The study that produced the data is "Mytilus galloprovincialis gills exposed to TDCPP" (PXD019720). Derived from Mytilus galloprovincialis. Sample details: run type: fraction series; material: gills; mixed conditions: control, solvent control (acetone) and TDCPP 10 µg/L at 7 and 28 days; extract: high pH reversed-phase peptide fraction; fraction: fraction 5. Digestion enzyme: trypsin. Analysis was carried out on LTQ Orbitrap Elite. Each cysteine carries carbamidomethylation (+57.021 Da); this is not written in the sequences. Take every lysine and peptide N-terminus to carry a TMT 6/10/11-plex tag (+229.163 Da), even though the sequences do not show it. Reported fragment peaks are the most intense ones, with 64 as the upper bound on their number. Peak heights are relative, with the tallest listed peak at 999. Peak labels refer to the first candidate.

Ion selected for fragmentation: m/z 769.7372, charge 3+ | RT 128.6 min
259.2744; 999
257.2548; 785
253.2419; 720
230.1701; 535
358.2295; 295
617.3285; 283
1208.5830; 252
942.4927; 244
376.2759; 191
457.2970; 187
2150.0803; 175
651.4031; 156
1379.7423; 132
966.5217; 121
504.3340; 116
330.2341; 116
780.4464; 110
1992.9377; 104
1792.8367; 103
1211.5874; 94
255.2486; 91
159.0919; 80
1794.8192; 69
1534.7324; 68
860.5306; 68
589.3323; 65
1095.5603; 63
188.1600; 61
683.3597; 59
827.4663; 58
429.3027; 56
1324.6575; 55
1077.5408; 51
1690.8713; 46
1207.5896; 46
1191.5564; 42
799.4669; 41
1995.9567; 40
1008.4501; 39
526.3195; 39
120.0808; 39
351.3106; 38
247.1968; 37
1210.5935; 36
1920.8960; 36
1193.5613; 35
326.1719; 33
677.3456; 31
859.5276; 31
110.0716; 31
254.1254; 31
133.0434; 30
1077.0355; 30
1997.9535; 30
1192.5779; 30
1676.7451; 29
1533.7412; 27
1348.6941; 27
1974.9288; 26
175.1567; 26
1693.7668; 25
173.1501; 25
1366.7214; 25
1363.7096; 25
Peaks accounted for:
ion	m/z
imm(F)	120.0808
imm(C(cam))	133.0434
imm(W)	159.0919
intact tag	230.1701
int(PLD)	326.1719
a1	330.2341
b1	358.2295
y1	376.2759
a2	429.3027
b2	457.2970
y2	504.3340
a3	589.3323
b3	617.3285
y3	651.4031
y8++	683.3597
y4	780.4464
a5	799.4669
b5	827.4663
b6	942.4927
y5	966.5217
y6	1095.5603
b9-NH3	1324.6575
y8-NH3	1348.6941
y11	1690.8713
Sequence: QVCPLDNREWEFQK
Match confidence: almost certain, 99%
Monoisotopic mass: 2306.1883 Da | Share of listed intensity explained: 40% | Bond coverage: 11 of 13 | Protein match: RING-box protein 1 (MGAL_10B013790, A0A8B6C7I9) | Protein positions: 98-111 | Order taken from the database: P4-L5, N7-R8